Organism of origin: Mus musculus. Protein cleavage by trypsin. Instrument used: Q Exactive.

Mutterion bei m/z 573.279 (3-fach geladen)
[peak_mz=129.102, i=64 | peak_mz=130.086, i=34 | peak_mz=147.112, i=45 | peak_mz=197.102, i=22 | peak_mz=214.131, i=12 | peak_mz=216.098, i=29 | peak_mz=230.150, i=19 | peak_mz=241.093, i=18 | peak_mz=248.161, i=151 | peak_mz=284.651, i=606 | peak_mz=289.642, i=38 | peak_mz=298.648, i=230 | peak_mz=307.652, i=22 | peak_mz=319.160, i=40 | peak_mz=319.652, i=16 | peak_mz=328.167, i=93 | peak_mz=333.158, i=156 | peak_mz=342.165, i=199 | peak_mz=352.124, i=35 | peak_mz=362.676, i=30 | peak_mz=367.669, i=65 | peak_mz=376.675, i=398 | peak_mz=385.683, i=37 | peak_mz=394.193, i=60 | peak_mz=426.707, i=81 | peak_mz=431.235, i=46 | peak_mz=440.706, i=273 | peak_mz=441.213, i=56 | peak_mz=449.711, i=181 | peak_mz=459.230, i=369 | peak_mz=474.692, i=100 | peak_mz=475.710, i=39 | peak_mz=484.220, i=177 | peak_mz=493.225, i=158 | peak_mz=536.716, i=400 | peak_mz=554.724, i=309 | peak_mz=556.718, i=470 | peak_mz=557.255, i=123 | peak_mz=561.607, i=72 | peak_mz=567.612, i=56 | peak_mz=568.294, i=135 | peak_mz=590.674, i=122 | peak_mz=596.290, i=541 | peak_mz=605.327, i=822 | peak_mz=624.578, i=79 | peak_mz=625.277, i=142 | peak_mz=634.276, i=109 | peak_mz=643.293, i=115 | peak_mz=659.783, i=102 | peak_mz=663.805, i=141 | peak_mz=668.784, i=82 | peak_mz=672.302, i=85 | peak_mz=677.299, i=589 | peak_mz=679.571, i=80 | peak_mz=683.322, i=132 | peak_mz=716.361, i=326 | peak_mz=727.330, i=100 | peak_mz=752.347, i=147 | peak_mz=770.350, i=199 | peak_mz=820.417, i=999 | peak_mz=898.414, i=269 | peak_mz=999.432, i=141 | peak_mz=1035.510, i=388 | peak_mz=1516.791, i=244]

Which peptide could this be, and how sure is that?
GRASSHSSQSQGGGSVTK
Confidence: 0.99

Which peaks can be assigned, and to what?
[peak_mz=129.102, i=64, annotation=y1-H2O | peak_mz=130.086, i=34, annotation=y1-NH3 | peak_mz=147.112, i=45, annotation=y1 | peak_mz=197.102, i=22, annotation=b2-NH3 | peak_mz=214.131, i=12, annotation=b2 | peak_mz=216.098, i=29, annotation=SQ internal | peak_mz=230.150, i=19, annotation=y2-H2O | peak_mz=241.093, i=18, annotation=none | peak_mz=248.161, i=151, annotation=y2 | peak_mz=284.651, i=606, annotation=none | peak_mz=289.642, i=38, annotation=b6-H2O²⁺ | peak_mz=298.648, i=230, annotation=b6²⁺ | peak_mz=307.652, i=22, annotation=none | peak_mz=319.160, i=40, annotation=none | peak_mz=319.652, i=16, annotation=none | peak_mz=328.167, i=93, annotation=none | peak_mz=333.158, i=156, annotation=b7-H2O²⁺ | peak_mz=342.165, i=199, annotation=b7²⁺ | peak_mz=352.124, i=35, annotation=none | peak_mz=362.676, i=30, annotation=none | peak_mz=367.669, i=65, annotation=none | peak_mz=376.675, i=398, annotation=b8-H2O²⁺ | peak_mz=385.683, i=37, annotation=b8²⁺ | peak_mz=394.193, i=60, annotation=none | peak_mz=426.707, i=81, annotation=none | peak_mz=431.235, i=46, annotation=a5 | peak_mz=440.706, i=273, annotation=b9-H2O²⁺ | peak_mz=441.213, i=56, annotation=none | peak_mz=449.711, i=181, annotation=b9²⁺ | peak_mz=459.230, i=369, annotation=b5 | peak_mz=474.692, i=100, annotation=none | peak_mz=475.710, i=39, annotation=none | peak_mz=484.220, i=177, annotation=b10-H2O²⁺ | peak_mz=493.225, i=158, annotation=b10²⁺ | peak_mz=536.716, i=400, annotation=none | peak_mz=554.724, i=309, annotation=none | peak_mz=556.718, i=470, annotation=none | peak_mz=557.255, i=123, annotation=b11²⁺ | peak_mz=561.607, i=72, annotation=none | peak_mz=567.612, i=56, annotation=none | peak_mz=568.294, i=135, annotation=a6 | peak_mz=590.674, i=122, annotation=none | peak_mz=596.290, i=541, annotation=b6 | peak_mz=605.327, i=822, annotation=y7 | peak_mz=624.578, i=79, annotation=none | peak_mz=625.277, i=142, annotation=none | peak_mz=634.276, i=109, annotation=b14-NH3²⁺ | peak_mz=643.293, i=115, annotation=none | peak_mz=659.783, i=102, annotation=none | peak_mz=663.805, i=141, annotation=none | peak_mz=668.784, i=82, annotation=none | peak_mz=672.302, i=85, annotation=none | peak_mz=677.299, i=589, annotation=b15-H2O²⁺ | peak_mz=679.571, i=80, annotation=none | peak_mz=683.322, i=132, annotation=b7 | peak_mz=716.361, i=326, annotation=y8-NH3 | peak_mz=727.330, i=100, annotation=b16-NH3²⁺ | peak_mz=752.347, i=147, annotation=b8-H2O | peak_mz=770.350, i=199, annotation=b8 | peak_mz=820.417, i=999, annotation=y9 | peak_mz=898.414, i=269, annotation=b9 | peak_mz=999.432, i=141, annotation=none | peak_mz=1035.510, i=388, annotation=y11 | peak_mz=1516.791, i=244, annotation=none]

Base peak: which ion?
The ion observed at m/z 820.417 is y9. It represents the last 9 residues (SQGGGSVTK), charge 1+.